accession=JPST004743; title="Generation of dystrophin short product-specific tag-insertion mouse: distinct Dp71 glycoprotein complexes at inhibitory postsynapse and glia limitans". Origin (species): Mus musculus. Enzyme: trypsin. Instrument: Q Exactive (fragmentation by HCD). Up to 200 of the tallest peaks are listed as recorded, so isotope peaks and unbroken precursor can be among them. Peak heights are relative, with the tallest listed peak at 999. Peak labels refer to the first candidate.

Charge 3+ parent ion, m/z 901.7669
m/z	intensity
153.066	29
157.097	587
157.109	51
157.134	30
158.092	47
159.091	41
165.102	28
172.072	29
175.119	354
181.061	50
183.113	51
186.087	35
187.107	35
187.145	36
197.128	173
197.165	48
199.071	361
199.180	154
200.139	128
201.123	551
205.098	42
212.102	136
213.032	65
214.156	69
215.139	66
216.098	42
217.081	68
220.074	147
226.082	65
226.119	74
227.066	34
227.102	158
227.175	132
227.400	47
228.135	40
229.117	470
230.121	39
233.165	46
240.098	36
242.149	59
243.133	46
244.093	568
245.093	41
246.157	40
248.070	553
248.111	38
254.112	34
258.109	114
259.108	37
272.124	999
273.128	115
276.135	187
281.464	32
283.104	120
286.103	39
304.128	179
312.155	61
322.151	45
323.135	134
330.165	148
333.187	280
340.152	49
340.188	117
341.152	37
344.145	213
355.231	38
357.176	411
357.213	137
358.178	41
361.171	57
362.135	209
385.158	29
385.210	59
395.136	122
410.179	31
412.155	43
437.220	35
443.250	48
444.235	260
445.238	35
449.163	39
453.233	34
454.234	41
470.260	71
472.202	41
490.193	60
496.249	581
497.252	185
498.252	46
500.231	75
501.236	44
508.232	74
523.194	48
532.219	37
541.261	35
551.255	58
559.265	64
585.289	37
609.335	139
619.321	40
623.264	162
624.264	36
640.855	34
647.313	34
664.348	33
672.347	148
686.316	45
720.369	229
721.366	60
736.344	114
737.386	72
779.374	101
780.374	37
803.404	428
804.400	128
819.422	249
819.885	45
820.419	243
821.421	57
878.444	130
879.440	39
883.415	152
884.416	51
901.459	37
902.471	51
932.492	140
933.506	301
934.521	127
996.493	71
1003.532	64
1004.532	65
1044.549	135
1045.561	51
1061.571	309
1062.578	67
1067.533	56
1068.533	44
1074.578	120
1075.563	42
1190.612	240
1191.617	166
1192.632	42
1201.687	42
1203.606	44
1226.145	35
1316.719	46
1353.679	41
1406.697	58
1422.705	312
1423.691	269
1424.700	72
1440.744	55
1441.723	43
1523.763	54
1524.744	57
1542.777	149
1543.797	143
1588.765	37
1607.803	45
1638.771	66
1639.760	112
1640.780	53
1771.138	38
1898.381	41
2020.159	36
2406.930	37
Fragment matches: y1 +R 175.119; y2 +M[Oxidation] 322.151; y3 +W 508.232; y4 +D 623.264; y5 +L 736.344; y6 +F 883.415; y7 +L 996.493; y8 +A 1067.533; b2 +SC[Carbamidomethyl] 248.070; b3 +F 395.136; b4 +Q 523.194; y1-18 157.109; y1-17 158.092; y2-17(2+) 153.066; y3-64 444.235; y4-64 559.265; y5-64 672.347; y7-64 932.492; y8-64 1003.532; y9-64 1074.578; y13-18 1588.765; a2 220.074; imm(W) 159.091; y3-64 M+1 445.238; y4 M+1 624.264; y6 M+1 884.416; y8-64 M+1 1004.532; y8 M+1 1068.533
Sequences that fit:
1. SC[Carbamidomethyl]FQFANNKPEIEAALFLDWM[Oxidation]R [fairly high]
Mods: carbamidomethylation on C2 and oxidation on M21
Elemental formula: C122H179N31O35S2
Monoisotopic mass: 2702.2621 Da
Precursor error: +6.2 ppm
Explained intensity: 17%
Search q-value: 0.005
Order taken from the database: S1-C2, F5-A14